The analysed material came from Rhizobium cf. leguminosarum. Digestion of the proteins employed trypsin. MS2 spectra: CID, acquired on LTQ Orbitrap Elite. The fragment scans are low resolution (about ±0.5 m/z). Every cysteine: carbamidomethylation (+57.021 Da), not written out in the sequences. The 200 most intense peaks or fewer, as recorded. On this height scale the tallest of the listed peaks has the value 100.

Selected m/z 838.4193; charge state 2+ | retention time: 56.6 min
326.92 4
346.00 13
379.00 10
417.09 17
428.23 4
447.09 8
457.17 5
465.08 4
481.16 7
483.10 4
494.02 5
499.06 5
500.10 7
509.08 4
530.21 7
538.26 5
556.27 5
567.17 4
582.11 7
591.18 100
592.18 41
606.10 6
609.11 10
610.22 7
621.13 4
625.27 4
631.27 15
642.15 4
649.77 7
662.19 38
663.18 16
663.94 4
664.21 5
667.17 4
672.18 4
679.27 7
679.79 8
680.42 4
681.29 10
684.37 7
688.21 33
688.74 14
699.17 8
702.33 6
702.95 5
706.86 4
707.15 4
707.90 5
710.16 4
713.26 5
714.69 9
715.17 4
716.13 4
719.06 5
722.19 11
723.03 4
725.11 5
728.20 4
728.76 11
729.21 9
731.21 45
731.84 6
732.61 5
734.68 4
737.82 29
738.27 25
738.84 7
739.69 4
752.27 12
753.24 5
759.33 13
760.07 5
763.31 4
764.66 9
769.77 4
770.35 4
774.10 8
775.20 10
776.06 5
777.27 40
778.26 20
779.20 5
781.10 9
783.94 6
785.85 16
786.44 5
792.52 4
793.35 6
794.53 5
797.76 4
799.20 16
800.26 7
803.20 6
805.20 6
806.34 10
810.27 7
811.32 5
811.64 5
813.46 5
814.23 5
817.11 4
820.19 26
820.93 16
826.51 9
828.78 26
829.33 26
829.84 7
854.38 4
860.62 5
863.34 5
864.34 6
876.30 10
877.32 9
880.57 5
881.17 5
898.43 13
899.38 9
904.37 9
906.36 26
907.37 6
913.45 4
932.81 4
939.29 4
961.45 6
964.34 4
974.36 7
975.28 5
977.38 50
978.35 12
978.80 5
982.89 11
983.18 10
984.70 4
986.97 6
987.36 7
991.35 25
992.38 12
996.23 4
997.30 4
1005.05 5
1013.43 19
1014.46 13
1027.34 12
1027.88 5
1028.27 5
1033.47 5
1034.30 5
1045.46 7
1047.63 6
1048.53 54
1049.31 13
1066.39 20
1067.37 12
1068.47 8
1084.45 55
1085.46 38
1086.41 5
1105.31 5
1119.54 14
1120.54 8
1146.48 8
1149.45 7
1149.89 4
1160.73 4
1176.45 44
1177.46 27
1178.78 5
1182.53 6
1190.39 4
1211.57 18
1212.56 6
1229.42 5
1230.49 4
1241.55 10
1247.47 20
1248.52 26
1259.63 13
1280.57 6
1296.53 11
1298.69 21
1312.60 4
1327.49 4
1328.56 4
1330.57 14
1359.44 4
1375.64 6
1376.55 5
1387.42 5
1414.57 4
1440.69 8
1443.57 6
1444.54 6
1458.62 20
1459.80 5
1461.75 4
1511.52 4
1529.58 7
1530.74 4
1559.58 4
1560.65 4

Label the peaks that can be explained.
y(4) 346.00, y(5) +A 417.09, y(6) +I 530.21, y(7) +T 631.27, y(8) +Q 759.33, y(9) +M(+15.99) 906.36, y(10) +A 977.38, y(11) +A 1048.53, y(12) +Y 1211.57, y(13) +S 1298.69, y(14)++ +Y 731.21, b(4) 465.08, b(7) +YAA 770.35, b(9) +M(+15.99)Q 1045.46, b(10) +T 1146.48, b(11) +I 1259.63, b(12) +A 1330.57, b(14) +GA 1458.62, b(15) +A 1529.58, y(13)-H2O 1280.57, b(4)-H2O 447.09, b(6)-H2O 681.29, b(7)-H2O 752.27, b(9)-H2O 1027.34, b(11)-H2O 1241.55, b(12)-H2O 1312.60, b(14)-H2O 1440.69, precursor-H2O++ 829.33, b(7)-H2O M+1 753.24, y(9) M+1 907.37, y(10) M+1 978.35, y(12) M+1 1212.56, b(14) M+1 1459.80, b(15) M+1 1530.74

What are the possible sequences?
{"TLYSYAAM(+15.99)QTIAGAAK": 0.99}

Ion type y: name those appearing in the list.
y4, y5, y6, y7, y8, y9, y10, y11, y12, y13 and y14.